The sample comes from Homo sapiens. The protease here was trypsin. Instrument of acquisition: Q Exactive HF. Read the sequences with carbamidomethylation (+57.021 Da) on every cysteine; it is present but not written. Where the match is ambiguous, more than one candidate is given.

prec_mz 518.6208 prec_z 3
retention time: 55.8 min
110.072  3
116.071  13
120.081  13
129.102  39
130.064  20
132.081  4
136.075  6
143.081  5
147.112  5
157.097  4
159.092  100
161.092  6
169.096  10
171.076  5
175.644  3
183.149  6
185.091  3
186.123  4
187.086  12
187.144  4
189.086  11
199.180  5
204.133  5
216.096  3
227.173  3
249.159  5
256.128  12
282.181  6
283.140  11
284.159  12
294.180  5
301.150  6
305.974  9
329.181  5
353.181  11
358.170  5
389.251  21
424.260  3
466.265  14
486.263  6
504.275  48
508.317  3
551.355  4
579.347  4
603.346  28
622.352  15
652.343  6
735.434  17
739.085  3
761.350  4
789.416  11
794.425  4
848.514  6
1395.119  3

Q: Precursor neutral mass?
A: First m/z − 1.00728, then × 3: 1552.841 Da.

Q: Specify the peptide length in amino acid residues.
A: Length: 14 residues.

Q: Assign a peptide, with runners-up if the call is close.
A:
- LPSPALWWVN[Deamidated]GKGK (high)

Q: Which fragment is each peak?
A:
ion	m/z
y1-18	129.102
y1	147.112
int(PS-28)	157.097
immonium W	159.092
int(PA)	169.096
a2	183.149
int(PS)	185.091
y2-18	186.123
y2	204.133
int(SPA)	256.128
int(PAL)	282.181
int(N[Deamidated]GK)	301.150
int(PSPA)	353.181
int(N[Deamidated]GKG)	358.170
y4	389.251
b5	466.265
y5	504.275
a6	551.355
b6	579.347
y6	603.346
int(PSPALW)	652.343
y7	789.416

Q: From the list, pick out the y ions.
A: y1, y2, y4, y5, y6 and y7.

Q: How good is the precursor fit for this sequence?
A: From the calculated m/z, 518.6207, an error of +0.2 ppm follows.